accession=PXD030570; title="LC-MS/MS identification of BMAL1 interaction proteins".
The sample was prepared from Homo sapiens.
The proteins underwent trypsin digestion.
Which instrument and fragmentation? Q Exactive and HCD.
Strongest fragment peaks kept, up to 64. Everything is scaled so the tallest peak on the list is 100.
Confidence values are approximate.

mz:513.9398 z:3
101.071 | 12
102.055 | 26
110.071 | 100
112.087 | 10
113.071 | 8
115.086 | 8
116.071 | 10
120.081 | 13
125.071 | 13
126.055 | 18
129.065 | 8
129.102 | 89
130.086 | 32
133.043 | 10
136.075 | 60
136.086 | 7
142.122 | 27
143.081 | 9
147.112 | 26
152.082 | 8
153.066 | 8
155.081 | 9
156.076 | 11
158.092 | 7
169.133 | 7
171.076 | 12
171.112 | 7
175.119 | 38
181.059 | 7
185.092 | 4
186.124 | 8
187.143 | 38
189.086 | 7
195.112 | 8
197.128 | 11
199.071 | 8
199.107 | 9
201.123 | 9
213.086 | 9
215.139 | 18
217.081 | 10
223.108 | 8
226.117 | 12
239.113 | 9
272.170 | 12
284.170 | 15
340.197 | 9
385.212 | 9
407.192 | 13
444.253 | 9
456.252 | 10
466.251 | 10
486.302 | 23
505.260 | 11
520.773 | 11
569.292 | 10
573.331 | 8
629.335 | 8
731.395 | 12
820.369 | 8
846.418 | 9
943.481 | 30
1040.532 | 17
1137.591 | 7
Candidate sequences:
1) ITSTPPPDASSPGGKK (secure)
Modifications: none
Intensity explained: 37%
Taxon: Homo sapiens
Fragment ions:
129.102 y1-H2O
130.086 y1-NH3
147.112 y1
187.143 a2
197.128 b2-H2O
215.139 b2
340.197 PGGK internal
385.212 b4-H2O
407.192 PPPD internal
486.302 y5
520.773 y11++
569.292 y12++
573.331 y6
731.395 y8
846.418 y9
943.481 y10
1040.532 y11
1137.591 y12